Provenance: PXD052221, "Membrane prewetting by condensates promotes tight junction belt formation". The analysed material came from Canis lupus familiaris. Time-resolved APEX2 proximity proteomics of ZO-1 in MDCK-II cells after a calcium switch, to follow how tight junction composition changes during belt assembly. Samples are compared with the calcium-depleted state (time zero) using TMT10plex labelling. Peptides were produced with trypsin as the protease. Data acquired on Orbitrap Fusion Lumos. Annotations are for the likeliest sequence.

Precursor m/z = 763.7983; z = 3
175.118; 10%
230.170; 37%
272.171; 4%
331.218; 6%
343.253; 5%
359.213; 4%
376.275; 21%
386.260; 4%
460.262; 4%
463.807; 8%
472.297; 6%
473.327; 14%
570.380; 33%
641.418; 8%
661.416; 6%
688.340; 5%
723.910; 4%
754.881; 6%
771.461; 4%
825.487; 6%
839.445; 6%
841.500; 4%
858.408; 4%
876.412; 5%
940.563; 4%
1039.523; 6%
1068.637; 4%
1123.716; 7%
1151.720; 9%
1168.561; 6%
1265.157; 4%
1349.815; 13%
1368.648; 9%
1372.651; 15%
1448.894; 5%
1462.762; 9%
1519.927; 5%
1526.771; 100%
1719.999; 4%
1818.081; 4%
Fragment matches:
376.28  y1
473.33  y2
570.38  y3
641.42  y4
841.50  y6
940.56  y7
1818.08  y13
343.25  b1
472.30  b2
463.81  b4++
1151.72  b6
1349.82  b8
1448.89  b9
1519.93  b10
1720.00  b12
1123.72  a6
230.17  whole tag
Call: (tmt)-LEPK(tmt)PQPTVAEAPPK(tmt), probability 99%
Calculated monoisotopic mass: 2288.3713 Da; Mass error: +0.8 ppm; Observed mass: 2288.373 Da